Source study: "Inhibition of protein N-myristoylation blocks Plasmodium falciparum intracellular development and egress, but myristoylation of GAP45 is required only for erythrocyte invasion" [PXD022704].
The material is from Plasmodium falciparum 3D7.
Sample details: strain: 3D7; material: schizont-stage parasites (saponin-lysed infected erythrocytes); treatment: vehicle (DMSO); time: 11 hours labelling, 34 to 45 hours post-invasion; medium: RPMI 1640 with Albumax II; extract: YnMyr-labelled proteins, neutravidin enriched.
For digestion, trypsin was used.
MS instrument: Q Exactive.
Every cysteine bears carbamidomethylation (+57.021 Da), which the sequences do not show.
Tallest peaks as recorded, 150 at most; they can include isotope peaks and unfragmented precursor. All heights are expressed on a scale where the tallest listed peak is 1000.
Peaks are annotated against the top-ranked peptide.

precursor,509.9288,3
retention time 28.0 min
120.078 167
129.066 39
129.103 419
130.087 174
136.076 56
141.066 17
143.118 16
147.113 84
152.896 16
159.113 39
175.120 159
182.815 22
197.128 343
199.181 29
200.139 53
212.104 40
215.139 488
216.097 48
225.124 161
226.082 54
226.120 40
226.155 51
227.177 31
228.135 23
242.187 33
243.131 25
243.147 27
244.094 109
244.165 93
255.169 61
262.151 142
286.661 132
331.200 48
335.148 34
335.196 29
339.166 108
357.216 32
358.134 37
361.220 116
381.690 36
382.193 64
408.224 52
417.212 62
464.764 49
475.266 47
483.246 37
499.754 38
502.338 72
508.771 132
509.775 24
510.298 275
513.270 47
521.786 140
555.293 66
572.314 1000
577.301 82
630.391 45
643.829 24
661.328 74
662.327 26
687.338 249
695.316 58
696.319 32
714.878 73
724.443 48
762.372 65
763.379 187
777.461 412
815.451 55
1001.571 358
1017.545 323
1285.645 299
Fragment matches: y1 +R = 175.120, y2 +S = 262.151, y3 +V = 361.220, y4 +N = 475.266, y5 +P = 572.314, y5^2 = 286.661, y6 +D = 687.338, y7 +K = 815.451, y7^2 = 408.224, y8^2 +L = 464.764, y9^2 +N = 521.786, y11 +NE = 1285.645, b2 +EL = 243.131, y5-17 = 555.293, y9-17^2 = 513.270, y10-18^2 = 577.301, b2-18 = 225.124, b3-18 = 339.166, a2 = 215.139, int(LN-28) = 200.139, int(PN) = 212.104, int(NE-28) = 216.097, int(NE-18) = 226.082, int(LN) = 228.135, int(LK) = 242.187, int(NE) = 244.094, int(LKD) = 357.216, int(NEN) = 358.134
Peptide matches: {"ELNENLKDPNVSR": "near certain, 99%"}
Calculated monoisotopic mass: 1526.7689 Da; Precursor error: -2.8 ppm; Share of listed intensity explained: 47%; Bond coverage: 10 of 12; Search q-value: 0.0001